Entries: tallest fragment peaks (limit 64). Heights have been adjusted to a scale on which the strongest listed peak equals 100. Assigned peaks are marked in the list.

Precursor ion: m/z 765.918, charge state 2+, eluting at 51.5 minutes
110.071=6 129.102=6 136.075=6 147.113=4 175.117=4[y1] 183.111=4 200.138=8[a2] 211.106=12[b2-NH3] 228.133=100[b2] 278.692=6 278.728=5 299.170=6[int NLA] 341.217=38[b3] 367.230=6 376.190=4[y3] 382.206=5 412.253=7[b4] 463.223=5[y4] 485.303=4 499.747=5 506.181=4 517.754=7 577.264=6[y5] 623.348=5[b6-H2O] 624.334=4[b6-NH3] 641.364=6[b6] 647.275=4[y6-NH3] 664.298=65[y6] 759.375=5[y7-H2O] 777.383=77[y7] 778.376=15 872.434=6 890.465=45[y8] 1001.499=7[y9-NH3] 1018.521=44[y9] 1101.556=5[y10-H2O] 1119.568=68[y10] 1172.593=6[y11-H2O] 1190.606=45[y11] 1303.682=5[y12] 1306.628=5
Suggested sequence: LNLATQILSNSSNR
Confidence: very strong
Mods: none | Chemical formula: C63H111N21O23 | Share of listed intensity explained: 86% | Cleavages seen: 11 of 13 | From protein: ER-localized J domain-containing protein 5 (ERJ5, P43613) | Position in protein: 88-101 | Observed mass: 1529.821 Da

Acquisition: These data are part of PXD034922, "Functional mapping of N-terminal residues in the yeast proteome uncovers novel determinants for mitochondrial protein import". The biological source of the sample is Saccharomyces cerevisiae. Conditions of this sample: strain: BY4741; material: cells; genotype: NAT3-protein A tagged; treatment: bait Nat3p (NatB); extract: IgG affinity purification of translating ribosomes (sel-TRAP). Proteolysis: trypsin. Run on Q Exactive, fragmented with HCD.